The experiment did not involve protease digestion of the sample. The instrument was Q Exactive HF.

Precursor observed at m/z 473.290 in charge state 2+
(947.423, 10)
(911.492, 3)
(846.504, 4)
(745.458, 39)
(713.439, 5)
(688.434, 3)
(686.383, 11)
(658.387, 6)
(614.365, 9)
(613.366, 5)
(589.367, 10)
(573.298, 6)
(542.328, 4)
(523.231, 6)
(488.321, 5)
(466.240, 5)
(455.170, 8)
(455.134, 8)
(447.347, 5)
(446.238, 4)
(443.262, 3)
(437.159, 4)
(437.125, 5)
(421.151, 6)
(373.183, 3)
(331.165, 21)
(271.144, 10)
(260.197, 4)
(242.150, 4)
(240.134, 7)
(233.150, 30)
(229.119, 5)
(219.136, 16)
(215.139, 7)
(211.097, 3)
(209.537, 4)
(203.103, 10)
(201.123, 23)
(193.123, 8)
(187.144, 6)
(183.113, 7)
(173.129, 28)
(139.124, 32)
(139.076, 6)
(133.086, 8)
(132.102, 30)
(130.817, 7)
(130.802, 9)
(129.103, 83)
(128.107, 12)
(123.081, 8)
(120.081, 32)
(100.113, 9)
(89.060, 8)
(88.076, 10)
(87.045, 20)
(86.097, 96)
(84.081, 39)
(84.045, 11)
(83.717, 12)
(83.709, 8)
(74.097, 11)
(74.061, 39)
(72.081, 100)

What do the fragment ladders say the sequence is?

The precursor sits at m/z 473.290 with charge 2+, so the neutral mass is 944.565 Da.

Start at 19.018 (water plus a proton) and follow the y series from the C-terminus:
y1 132.102: +113.084 = L/I
y2 233.150: +101.048 = T
y4 488.321: +255.171 = a gap that could be R + V
y5 589.367: +101.046 = T
y6 688.434: +99.067 = V
y7 745.458: +57.024 = G
y8 846.504: +101.046 = T
The whole peptide (MH+) lies 99.07 above the last y ion, matching V

b ions in order from the N-terminus, measured from a proton (1.007):
b2 201.123: +200.116 = a gap that could be L/I + S, or T + V
b? 614.365: +413.242 = residues left unassigned
b? 713.439: +99.074 = V
(MH+ - H2O) less the final b ion: 214.12 = a gap that could be L/I + T

Across the two ladders, b 614.365 to the complement of y 488.321: 156.11 = R

The peptide VTGVTRVTI is the match, with a theoretical mass of 944.565 Da. Note that the steps do not separate L from I.

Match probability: 0.99
Peaks accounted for: 132.102 is y(1), 233.150 is y(2), 488.321 is y(4), 589.367 is y(5), 688.434 is y(6), 745.458 is y(7), 846.504 is y(8), 201.123 is b(2), 614.365 is b(6), 713.439 is b(7), 215.139 is y(2)-H2O, 183.113 is b(2)-H2O, 240.134 is b(3)-H2O, 173.129 is a(2), 72.081 is immonium V, 74.061 is immonium T, 86.097 is immonium L/I